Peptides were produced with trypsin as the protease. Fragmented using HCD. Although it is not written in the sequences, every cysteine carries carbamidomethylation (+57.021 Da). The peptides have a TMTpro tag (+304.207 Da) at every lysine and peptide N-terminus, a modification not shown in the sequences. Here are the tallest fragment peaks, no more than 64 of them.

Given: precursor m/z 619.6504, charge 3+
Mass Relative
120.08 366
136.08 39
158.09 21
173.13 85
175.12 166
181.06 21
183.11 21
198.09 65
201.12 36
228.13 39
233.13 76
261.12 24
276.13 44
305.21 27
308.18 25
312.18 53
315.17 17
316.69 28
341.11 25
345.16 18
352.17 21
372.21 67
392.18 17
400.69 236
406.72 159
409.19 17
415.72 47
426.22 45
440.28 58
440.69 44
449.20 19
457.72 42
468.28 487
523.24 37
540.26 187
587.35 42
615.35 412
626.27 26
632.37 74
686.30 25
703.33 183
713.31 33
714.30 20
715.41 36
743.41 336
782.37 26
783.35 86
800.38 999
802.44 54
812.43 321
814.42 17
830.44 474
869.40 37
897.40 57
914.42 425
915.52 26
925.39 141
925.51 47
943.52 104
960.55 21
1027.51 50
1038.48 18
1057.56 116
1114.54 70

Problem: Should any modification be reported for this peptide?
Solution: The answer is no.

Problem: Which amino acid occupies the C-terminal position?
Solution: Residue: arginine (R).

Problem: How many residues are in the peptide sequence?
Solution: Length: 12 residues.

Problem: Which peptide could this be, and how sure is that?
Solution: YFQSLNPYNNHR (near certain, 99%)

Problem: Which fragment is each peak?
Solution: imm. F = 120.08 | imm. Y = 136.08 | y1-NH3 = 158.09 | internal-SL-CO = 173.13 | y1 = 175.12 | internal-SL-H2O = 183.11 | internal-SL = 201.12 | internal-LN = 228.13 | internal-PY-CO = 233.13 | internal-PY = 261.12 | internal-FQ = 276.13 | tag ion = 305.21 | y2 = 312.18 | internal-SLN = 315.17 | y5++ = 352.17 | y6-NH3++ = 392.18 | y6++ = 400.69 | y3-NH3 = 409.19 | y3 = 426.22 | a1 = 440.28 | y7-NH3++ = 449.20 | y7++ = 457.72 | b1 = 468.28 | y4-NH3 = 523.24 | y4 = 540.26 | a2 = 587.35 | b2 = 615.35 | internal-PYNNH = 626.27 | y5-NH3 = 686.30 | y5 = 703.33 | a3 = 715.41 | b3 = 743.41 | y6-NH3 = 783.35 | y6 = 800.38 | a4 = 802.44 | b4-H2O = 812.43 | b4 = 830.44 | y7-NH3 = 897.40 | y7 = 914.42 | a5 = 915.52 | b5-H2O = 925.51 | b5 = 943.52 | y8 = 1027.51 | b6 = 1057.56 | y9 = 1114.54

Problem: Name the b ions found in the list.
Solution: b1, b2, b3, b4, b5 and b6.

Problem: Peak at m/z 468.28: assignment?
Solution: Assignment for m/z 468.28: b1, i.e. the first residue (Y), charge 1+.

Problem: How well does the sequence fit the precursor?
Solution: Calculated m/z 619.6503 implies an error of +0.2 ppm.

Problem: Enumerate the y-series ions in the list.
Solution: y1, y2, y3, y4, y5, y6, y7, y8 and y9.